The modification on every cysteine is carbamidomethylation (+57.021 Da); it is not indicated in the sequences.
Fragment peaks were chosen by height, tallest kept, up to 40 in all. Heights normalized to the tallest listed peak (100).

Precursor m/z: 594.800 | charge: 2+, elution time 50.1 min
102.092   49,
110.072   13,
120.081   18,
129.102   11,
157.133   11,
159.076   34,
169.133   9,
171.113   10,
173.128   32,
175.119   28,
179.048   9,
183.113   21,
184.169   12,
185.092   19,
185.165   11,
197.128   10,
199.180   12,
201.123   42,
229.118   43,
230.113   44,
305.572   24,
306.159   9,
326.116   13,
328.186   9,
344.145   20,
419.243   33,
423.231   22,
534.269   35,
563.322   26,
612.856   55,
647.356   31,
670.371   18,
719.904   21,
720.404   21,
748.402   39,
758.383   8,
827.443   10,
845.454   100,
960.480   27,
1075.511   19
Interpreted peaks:
845.454,y7+
229.118,b2+
201.123,a2+
748.402,y6+
534.269,y4+
419.243,y3+
647.356,y5+
175.119,y1+
960.480,y8+
423.231,y7++
344.145,b3+
1075.511,y9+
827.443,y7-H2O+
306.159,y2+
Peptide call: LDDPTLDIMR (99%)
PTMs: none; Chemical formula: C50H85N13O18S; Organism: Mus musculus

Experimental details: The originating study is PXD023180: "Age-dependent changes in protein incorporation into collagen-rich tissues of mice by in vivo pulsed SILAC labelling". The sample is from Mus musculus. Experimental condition: treatment: pulsed SILAC heavy lysine diet. The peptides result from digestion with trypsin. Fragmentation type: HCD.